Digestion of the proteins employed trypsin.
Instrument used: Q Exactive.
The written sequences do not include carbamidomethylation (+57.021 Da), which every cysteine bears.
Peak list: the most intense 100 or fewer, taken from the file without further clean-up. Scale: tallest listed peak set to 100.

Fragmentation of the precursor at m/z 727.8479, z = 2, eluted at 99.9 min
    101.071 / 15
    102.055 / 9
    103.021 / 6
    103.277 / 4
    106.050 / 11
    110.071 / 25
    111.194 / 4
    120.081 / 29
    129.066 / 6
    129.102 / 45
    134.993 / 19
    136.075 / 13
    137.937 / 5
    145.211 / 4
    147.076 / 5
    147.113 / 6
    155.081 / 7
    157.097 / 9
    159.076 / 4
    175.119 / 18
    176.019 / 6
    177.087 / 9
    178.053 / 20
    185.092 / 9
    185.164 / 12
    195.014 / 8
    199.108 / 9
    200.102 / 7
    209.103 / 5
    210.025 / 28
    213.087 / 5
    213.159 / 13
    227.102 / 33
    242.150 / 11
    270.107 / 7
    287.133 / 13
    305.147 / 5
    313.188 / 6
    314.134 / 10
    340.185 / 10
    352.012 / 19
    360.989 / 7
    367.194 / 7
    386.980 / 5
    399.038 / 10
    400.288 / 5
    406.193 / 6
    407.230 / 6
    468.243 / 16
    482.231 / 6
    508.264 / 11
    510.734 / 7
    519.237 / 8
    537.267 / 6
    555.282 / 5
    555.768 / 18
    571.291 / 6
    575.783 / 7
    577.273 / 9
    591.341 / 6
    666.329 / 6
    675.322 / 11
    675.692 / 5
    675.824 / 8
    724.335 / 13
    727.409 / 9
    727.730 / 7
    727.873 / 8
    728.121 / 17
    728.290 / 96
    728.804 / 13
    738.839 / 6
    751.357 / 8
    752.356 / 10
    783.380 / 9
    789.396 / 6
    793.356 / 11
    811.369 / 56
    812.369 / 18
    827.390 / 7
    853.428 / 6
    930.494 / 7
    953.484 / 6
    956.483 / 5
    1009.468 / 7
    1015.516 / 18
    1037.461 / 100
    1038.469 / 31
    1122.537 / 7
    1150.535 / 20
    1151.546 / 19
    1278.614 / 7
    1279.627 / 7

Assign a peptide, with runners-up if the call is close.
1. RFGSEFSPELQAS, 0.99

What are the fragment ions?
| m/z | ion |
|---|---|
| 101.071 | imm Q |
| 102.055 | imm E |
| 106.050 | y1 |
| 120.081 | imm F |
| 159.076 | y2-H2O |
| 177.087 | y2 |
| 287.133 | y3-H2O |
| 305.147 | y3 |
| 313.188 | LQA internal |
| 314.134 | SPE internal |
| 340.185 | PEL internal |
| 406.193 | b7++ |
| 468.243 | PELQ internal |
| 510.734 | b9-NH3++ |
| 519.237 | b9++ |
| 575.783 | b10++ |
| 577.273 | b5 |
| 666.329 | b12-H2O++ |
| 675.322 | b12++ |
| 675.824 | b12++ M+1 |
| 724.335 | b6 |
| 783.380 | a7 |
| 793.356 | b7-H2O |
| 811.369 | b7 |
| 812.369 | b7 M+1 |
| 1009.468 | a9 |
| 1037.461 | b9 |
| 1038.469 | b9 M+1 |
| 1150.535 | b10 |
| 1151.546 | b10 M+1 |
| 1278.614 | b11 |
| 1279.627 | b11 M+1 |

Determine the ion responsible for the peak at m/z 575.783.
m/z 575.783 is labelled b10++, which refers to the first 10 residues (RFGSEFSPEL), charge 2+.

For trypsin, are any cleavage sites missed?
Missed cleavages: 1; C-terminal to R1.

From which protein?
Hemoglobin fetal subunit beta (P02081, Bos taurus), residues 116 to 128.

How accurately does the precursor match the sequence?
The deviation from the calculated m/z of 727.8492 is -1.7 ppm.